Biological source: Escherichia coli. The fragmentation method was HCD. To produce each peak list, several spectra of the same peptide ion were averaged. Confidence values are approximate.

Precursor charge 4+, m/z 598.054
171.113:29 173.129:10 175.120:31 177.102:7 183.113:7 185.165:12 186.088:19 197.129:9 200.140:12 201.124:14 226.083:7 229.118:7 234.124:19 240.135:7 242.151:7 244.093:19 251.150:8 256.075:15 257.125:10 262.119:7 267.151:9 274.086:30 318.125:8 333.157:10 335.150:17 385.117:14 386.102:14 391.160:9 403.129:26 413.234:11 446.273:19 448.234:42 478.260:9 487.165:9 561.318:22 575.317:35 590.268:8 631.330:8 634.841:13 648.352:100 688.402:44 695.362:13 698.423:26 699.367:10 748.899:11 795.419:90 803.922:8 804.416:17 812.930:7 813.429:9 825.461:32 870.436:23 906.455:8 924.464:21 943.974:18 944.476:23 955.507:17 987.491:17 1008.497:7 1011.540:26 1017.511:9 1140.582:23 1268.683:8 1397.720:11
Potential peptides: {"VAANFFDQVEKEWHLEAISR": "99%"}
Modified residues: none; Formula: C109H161N29O32; Theoretical neutral mass: 2388.1862 Da; Matched intensity: 40%; Order not shown by the fragments: V1-A2, A17-S19
What each peak is:
m/z 688.40: y6
m/z 575.32: y5
m/z 825.46: y7
m/z 175.12: y1
m/z 171.11: b2
m/z 1011.54: y8
m/z 1140.58: y9
m/z 870.44: y14++
m/z 944.48: y15++ iso1
m/z 446.27: y4
m/z 943.97: y15++
m/z 804.42: y13-NH3++
m/z 634.84: y10++
m/z 748.90: y12++
m/z 1397.72: y11
m/z 413.23: y7++
m/z 257.13: int. AAN
m/z 699.37: y11++
m/z 333.16: int. ANF
m/z 391.16: int. FDQ
m/z 813.43: y13++ iso1
m/z 1017.51: y16++
m/z 1268.68: y10
m/z 803.92: y13-H2O++
m/z 1008.50: y16-H2O++
m/z 242.15: b3
m/z 812.93: y13++